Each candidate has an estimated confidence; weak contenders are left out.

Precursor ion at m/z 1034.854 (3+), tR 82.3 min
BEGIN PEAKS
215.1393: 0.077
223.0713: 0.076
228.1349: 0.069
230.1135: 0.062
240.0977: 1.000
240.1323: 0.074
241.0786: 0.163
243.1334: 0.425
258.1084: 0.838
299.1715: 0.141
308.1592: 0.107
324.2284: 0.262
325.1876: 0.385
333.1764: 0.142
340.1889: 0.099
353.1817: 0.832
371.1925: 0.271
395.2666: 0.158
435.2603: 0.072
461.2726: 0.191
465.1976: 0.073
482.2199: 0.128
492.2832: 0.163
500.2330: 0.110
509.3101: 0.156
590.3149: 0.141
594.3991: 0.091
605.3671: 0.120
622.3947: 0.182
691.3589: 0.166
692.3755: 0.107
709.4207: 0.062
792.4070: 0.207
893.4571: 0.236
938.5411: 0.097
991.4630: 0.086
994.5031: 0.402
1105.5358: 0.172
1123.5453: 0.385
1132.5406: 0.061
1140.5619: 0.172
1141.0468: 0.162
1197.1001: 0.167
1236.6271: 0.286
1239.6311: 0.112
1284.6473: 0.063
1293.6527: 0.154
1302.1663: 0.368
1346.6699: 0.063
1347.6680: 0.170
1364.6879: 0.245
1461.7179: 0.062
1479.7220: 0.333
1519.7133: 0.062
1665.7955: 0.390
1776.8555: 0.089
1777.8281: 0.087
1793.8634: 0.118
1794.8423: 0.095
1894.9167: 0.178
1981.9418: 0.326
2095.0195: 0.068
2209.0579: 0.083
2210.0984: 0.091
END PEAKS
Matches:
- EQLEPILANLSTQWDQLETTTTEKADK (0.99)
Mods: none
Calculated mass: 3101.5405 Da
Cleavages seen: 22 of 26
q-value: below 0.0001
Protein match: Uncharacterized protein (DPMN_099610, A0A9D4LFY0)
Species: Dreissena polymorpha
Precursor neutral mass: 3101.540 Da
Stretches of unproven order: E1-Q2, P5-I6, A25-K27
Explained peaks:
333.1764  y3
461.2726  y4
590.3149  y5
691.3589  y6
792.4070  y7
893.4571  y8
994.5031  y9
1123.5453  y10
1236.6271  y11
1364.6879  y12
1479.7220  y13
1665.7955  y14
1793.8634  y15
1894.9167  y16
1981.9418  y17
991.4630  y17 2+
2095.0195  y18
2209.0579  y19
1140.5619  y20 2+
1197.1001  y21 2+
1302.1663  y23 2+
258.1084  b2
371.1925  b3
500.2330  b4
2210.0984  b19
1105.5358  y10-H2O
1346.6699  y12-H2O
1347.6680  y12-NH3
1461.7179  y13-H2O
1293.6527  y23-NH3 2+
240.0977  b2-H2O
241.0786  b2-NH3
353.1817  b3-H2O
482.2199  b4-H2O
230.1135  a2
215.1393  int(LE-CO)
228.1349  int(NL)
243.1334  int(LE)
299.1715  int(LAN)
324.2284  int(PIL)
340.1889  int(LEP)
395.2666  int(PILA)
509.3101  int(PILAN)
622.3947  int(PILANL)

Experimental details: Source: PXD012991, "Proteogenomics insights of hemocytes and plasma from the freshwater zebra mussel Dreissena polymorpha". The sample originates from Dreissena polymorpha. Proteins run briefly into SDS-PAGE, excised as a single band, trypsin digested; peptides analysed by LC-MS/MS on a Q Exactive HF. Digestion protease: trypsin.